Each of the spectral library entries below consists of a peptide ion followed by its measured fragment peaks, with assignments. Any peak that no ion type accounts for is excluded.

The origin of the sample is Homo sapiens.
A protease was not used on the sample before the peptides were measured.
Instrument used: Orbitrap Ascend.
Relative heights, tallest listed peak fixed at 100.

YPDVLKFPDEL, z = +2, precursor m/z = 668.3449
120.081   84 <immonium F>;
132.102   40 <y1>;
136.076   100 <immonium Y>;
233.129   30 <a2>;
243.134   43 <y2-H2O>;
312.155   19 <internal PDV>;
425.241   20 <internal PDVL>;
473.222   34 <y4>;
475.221   25 <b4>;
620.292   33 <y5>;
748.382   32 <y6>;
861.477   36 <y7>;
863.471   21 <b7>;
960.547   35 <y8>;
1075.572   56 <y9>;
1172.623   83 <y10>
P(correct): 99%

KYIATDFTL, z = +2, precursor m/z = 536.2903
120.081   78 <immonium F>;
132.102   66 <y1>;
136.076   100 <immonium Y>;
215.139   16 <y2-H2O>;
233.150   30 <y2>;
476.287   8 <b4>;
692.363   51 <b6>;
839.428   68 <b7>;
922.472   21 <b8-H2O>;
940.484   32 <b8>
P(correct): 99%

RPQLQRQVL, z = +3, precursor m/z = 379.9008
132.102   28 <y1>;
191.614   8 <b3^2>;
254.161   51 <b2>;
381.725   9 <b6-NH3^2>;
382.219   24 <b3>;
515.330   10 <y4>;
623.362   6 <b5>;
643.388   16 <y5>;
779.464   79 <b6>;
879.530   59 <a7>;
907.525   100 <b7>
P(correct): 99%

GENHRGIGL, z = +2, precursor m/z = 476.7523
110.072   3 <immonium H>;
132.102   14 <y1>;
159.076   9 <a2>;
187.072   5 <b2>;
189.124   3 <y2>;
326.152   3 <b6^2>;
326.699   3 <y6^2>;
467.751   7 <p-H2O^2>;
515.332   6 <y5>;
652.389   6 <y6>;
736.387   31 <a7>;
764.378   19 <b7>;
766.433   27 <y7>;
821.404   11 <b8>;
952.501   100 <p>
P(correct): 99%

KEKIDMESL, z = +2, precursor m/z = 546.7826
132.102   12 <y1>;
201.124   4 <y2-H2O>;
219.134   28 <y2>;
240.134   6 <b2-H2O>;
376.117   3 <internal DME>;
386.239   2 <b3>;
437.720   3 <b7^2>;
481.310   3 <b4-H2O>;
499.324   5 <b4>;
537.778   10 <p-H2O^2>;
614.349   4 <b5>;
707.334   2 <y6>;
745.393   8 <b6>;
856.424   4 <b7-H2O>;
857.413   4 <b7-NH3>;
874.436   37 <b7>;
961.466   32 <b8>;
964.468   11 <y8>;
1092.560   100 <p>
P(correct): 99%